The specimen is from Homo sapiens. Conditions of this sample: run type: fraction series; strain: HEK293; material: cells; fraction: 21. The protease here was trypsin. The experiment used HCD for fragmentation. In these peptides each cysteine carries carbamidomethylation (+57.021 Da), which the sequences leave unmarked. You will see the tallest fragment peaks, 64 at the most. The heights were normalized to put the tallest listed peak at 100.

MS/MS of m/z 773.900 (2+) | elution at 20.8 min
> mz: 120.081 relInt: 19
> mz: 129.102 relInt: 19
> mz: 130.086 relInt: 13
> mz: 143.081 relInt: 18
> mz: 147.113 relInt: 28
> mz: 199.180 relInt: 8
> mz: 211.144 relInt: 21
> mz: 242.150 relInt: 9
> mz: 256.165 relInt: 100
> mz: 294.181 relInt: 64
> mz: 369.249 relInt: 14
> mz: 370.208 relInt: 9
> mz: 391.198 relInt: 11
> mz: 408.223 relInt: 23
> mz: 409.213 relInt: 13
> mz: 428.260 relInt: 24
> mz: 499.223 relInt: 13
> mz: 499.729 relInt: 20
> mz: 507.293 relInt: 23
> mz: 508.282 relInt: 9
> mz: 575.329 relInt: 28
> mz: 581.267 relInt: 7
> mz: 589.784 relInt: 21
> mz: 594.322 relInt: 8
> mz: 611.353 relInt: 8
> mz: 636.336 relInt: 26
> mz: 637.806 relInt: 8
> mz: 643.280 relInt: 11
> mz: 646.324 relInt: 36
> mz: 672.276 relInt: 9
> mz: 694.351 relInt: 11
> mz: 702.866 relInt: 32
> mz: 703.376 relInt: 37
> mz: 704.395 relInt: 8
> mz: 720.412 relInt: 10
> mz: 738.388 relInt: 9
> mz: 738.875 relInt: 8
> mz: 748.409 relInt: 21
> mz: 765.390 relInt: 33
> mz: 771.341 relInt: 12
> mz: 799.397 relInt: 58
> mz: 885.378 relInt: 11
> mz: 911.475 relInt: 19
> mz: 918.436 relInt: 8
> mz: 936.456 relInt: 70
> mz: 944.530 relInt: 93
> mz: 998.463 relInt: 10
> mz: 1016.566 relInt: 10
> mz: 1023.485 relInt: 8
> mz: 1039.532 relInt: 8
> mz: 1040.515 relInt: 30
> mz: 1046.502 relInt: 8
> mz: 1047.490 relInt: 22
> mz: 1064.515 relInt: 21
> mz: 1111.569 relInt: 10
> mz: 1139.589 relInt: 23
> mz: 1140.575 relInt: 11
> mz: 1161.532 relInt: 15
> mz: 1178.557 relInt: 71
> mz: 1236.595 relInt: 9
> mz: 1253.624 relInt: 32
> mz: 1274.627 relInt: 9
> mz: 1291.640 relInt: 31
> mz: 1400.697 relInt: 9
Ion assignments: 120.08 = immonium F | 129.10 = y1-H2O | 130.09 = y1-NH3 | 143.08 = b2 | 147.11 = y1 | 256.17 = b3 | 294.18 = y2 | 369.25 = b4 | 391.20 = y3-NH3 | 408.22 = y3 | 507.29 = y4 | 581.27 = y9-NH3++ | 589.78 = y9++ | 594.32 = b6-NH3 | 611.35 = b6 | 636.34 = y5 | 637.81 = y10-NH3++ | 646.32 = y10++ | 694.35 = y11-NH3++ | 702.87 = y11++ | 720.41 = a7 | 738.39 = y12++ | 748.41 = b7 | 765.39 = precursor-NH3++ | 799.40 = y6 | 911.48 = b8 | 936.46 = y7 | 1023.49 = b9-NH3 | 1040.52 = b9 | 1047.49 = y8-NH3 | 1064.52 = y8 | 1139.59 = b10 | 1161.53 = y9-NH3 | 1178.56 = y9 | 1236.60 = b11-NH3 | 1253.62 = b11 | 1291.64 = y10 | 1400.70 = b12
Best match: AALLNQHYQ[Deamidated]VNFK
Match probability: 90%
Modified residues: deamidation on Q9
Elemental formula: C71H107N19O20
Monoisotopic mass: 1545.7940 Da
Protein match: Bifunctional glutamate/proline--tRNA ligase (EPRS1, P07814)
Protein's organism: Homo sapiens
Neutral mass: 1545.785 Da